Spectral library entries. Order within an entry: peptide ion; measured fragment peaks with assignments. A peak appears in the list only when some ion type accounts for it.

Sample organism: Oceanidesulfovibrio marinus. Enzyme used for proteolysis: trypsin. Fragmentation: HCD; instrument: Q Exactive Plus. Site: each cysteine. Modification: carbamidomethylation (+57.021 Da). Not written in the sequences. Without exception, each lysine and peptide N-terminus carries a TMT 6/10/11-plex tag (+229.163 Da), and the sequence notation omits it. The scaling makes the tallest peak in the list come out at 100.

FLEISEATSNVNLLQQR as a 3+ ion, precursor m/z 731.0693
102.055 / 43 "immonium E"
120.081 / 56 "immonium F"
173.092 / 14 "AT internal"
175.119 / 42 "y1"
186.123 / 9 "NV-CO internal"
199.071 / 32 "SE-H2O internal"
202.082 / 15 "SN internal"
214.118 / 13 "NV internal"
217.082 / 29 "SE internal"
230.170 / 15 "whole tag"
286.151 / 10 "y2-NH3"
303.177 / 36 "y2"
377.238 / 10 "b1"
414.208 / 8 "y3-NH3"
431.235 / 59 "y3"
490.323 / 15 "b2"
544.320 / 60 "y4"
619.364 / 77 "b3"
657.405 / 30 "y5"
754.419 / 10 "y6-NH3"
771.446 / 100 "y6"
801.470 / 30 "b5-H2O"
819.480 / 36 "b5"
870.517 / 27 "y7"
930.512 / 12 "b6-H2O"
948.523 / 46 "b6"
984.557 / 28 "y8"
1019.560 / 31 "b7"
1071.589 / 26 "y9"
1120.606 / 10 "b8"
1172.636 / 18 "y10"
Assignment confidence: 0.99

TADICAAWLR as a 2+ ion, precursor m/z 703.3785
112.087 / 7 "immonium R-NH3"
158.093 / 10 "y1-NH3"
159.092 / 63 "immonium W"
175.119 / 100 "y1"
230.170 / 89 "whole tag"
271.176 / 25 "y2-NH3"
288.203 / 21 "y2"
303.223 / 14 "a1"
331.217 / 33 "b1"
402.254 / 12 "b2"
457.255 / 13 "y3-NH3"
517.282 / 77 "b3"
630.366 / 14 "b4"
694.371 / 24 "precursor-H2O++"
776.386 / 13 "y6"
790.396 / 10 "b5"
861.435 / 21 "b6"
889.470 / 60 "y7"
932.471 / 53 "b7"
1004.491 / 11 "y8"
1075.534 / 22 "y9"
1118.558 / 16 "b8"
1231.627 / 14 "b9"
Assignment confidence: 0.99

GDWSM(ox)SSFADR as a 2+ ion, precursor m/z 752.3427
120.081 / 2 "immonium F"
158.092 / 1 "y1-NH3"
175.119 / 18 "y1"
230.170 / 6 "whole tag"
273.119 / 1 "y2-NH3"
287.192 / 1 "b1"
344.156 / 1 "y3-NH3"
374.223 / 2 "a2"
402.218 / 9 "b2"
560.302 / 1 "a3"
588.297 / 1 "b3"
595.281 / 1 "y5"
647.335 / 1 "a4"
675.328 / 1 "b4"
720.341 / 100 "precursor-CH4SO++"
743.335 / 2 "precursor-H2O++"
1038.463 / 3 "y9-CH4SO"
1102.459 / 1 "y9"
1265.562 / 3 "b10-CH4SO"
1329.551 / 1 "b10"
Assignment confidence: 0.99

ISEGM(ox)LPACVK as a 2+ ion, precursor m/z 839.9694
230.170 / 15 "whole tag"
315.259 / 5 "a1"
343.254 / 10 "b1"
376.275 / 10 "y1"
430.286 / 3 "b2"
475.343 / 2 "y2"
531.332 / 1 "a3"
559.328 / 4 "b3"
616.351 / 1 "b4"
635.373 / 2 "y3"
699.386 / 3 "b5-CH4SO"
763.386 / 3 "b5"
803.464 / 12 "y5"
807.968 / 100 "precursor-CH4SO++"
812.471 / 5 "b6-CH4SO"
830.962 / 2 "precursor-H2O++"
876.469 / 4 "b6"
916.548 / 2 "y6"
1056.607 / 2 "y8-CH4SO"
1272.680 / 3 "y10-CH4SO"
1336.681 / 2 "y10"
Assignment confidence: 0.99